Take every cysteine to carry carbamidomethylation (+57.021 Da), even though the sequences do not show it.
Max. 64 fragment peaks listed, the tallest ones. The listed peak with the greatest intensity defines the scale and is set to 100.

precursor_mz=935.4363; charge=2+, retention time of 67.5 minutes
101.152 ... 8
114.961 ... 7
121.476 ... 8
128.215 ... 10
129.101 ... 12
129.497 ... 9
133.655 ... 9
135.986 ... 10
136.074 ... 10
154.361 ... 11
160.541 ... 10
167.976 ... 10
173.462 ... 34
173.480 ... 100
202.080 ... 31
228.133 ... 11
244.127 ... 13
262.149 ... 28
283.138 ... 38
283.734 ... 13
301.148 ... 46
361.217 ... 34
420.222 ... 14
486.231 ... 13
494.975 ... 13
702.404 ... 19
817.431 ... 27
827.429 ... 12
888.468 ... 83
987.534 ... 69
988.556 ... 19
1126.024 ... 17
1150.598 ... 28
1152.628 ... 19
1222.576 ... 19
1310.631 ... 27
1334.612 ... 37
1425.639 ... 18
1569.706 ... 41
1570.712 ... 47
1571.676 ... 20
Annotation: 136.074 -> imm Y | 202.080 -> b2 | 244.127 -> int SVG | 262.149 -> y2 | 283.138 -> b3-H2O | 301.148 -> b3 | 361.217 -> y3 | 702.404 -> y6 | 817.431 -> y7 | 888.468 -> y8 | 987.534 -> y9 | 1150.598 -> y10 | 1310.631 -> y11 | 1425.639 -> y12 | 1569.706 -> y14 | 1570.712 -> y14 M+1
Peptide: NSVGSDCYVADELVVSR
Probability: 0.99
Modifications: only the fixed ones
Chemical formula: C77H124N22O30S
Share of listed intensity explained: 56%
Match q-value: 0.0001
Measured neutral mass: 1868.858 Da
Residues the ladder does not order: N1-S2, G4-S5, E12-V14, S16-R17

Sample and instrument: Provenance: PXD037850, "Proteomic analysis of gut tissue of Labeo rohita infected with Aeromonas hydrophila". The sample derives from Labeo rohita. The sample: material: intestine tissue; treatment: vehicle (PBS injection); time: 48 hours post infection. The protease here was trypsin. Acquired on Orbitrap Fusion with HCD.